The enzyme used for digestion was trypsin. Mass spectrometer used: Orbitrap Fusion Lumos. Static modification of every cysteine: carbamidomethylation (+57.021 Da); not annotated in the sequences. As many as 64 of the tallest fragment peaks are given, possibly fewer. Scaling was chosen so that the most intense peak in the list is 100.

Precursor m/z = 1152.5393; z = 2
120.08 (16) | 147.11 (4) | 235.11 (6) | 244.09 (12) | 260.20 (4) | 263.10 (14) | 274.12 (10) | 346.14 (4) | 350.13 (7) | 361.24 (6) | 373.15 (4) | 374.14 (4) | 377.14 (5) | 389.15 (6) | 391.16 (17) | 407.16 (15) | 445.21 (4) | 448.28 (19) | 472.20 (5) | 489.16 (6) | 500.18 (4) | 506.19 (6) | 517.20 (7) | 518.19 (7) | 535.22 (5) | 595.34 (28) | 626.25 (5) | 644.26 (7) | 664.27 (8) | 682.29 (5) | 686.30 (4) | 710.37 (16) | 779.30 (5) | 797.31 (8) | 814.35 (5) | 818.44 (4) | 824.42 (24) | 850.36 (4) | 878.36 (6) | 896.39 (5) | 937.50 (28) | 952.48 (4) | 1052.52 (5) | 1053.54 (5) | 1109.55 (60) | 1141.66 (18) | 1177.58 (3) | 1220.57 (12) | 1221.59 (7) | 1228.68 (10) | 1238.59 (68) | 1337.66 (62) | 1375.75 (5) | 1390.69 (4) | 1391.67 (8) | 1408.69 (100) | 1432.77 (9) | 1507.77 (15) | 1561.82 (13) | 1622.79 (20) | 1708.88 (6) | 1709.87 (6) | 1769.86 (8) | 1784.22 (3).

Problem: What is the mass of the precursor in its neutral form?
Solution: 2303.064 Da. Working: subtract the proton mass 1.00728 from the m/z, then multiply by 2.

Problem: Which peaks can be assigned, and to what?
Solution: 147.11 (y1+ +K), 260.20 (y2+ +L), 361.24 (y3+ +T), 448.28 (y4+ +S), 595.34 (y5+ +F), 710.37 (y6+ +D), 824.42 (y7+ +N), 937.50 (y8+ +I), 1052.52 (y9+ +D), 1109.55 (y10+ +G), 1238.59 (y11+ +E), 1337.66 (y12+ +V), 1408.69 (y13+ +A), 1507.77 (y14+ +V), 1622.79 (y15+ +D), 1769.86 (y16+ +F), 407.16 (b4+), 797.31 (b7+ +QFD), 896.39 (b8+ +V), 1220.57 (y11-H2O+), 1390.69 (y13-H2O+), 1391.67 (y13-NH3+), 274.12 (b3-H2O+), 389.15 (b4-H2O+), 517.20 (b5-H2O+), 518.19 (b5-NH3+), 664.27 (b6-H2O+), 779.30 (b7-H2O+), 878.36 (b8-H2O+), 235.11 (int. SF), 244.09 (int. DQ), 263.10 (int. FD), 350.13 (int. SFD), 377.14 (int. NDF), 391.16 (int. FDQ), 506.19 (int. DQFD), 120.08 (imm F), 1053.54 (y9+ iso1)

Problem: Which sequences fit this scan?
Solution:
1) GSFDQFDVAVEGDINDFSTLK: 0.99

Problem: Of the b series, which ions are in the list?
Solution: b4, b7 and b8.

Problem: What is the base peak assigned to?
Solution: The ion y13+ accounts for m/z 1408.69: the last 13 residues (AVEGDINDFSTLK), charge 1+.

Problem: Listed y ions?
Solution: y1, y2, y3, y4, y5, y6, y7, y8, y9, y10, y11, y12, y13, y14, y15 and y16.

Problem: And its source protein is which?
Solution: UPF0312 protein SAV2687 (SAV2687, Q99QV4), residues 27 to 47.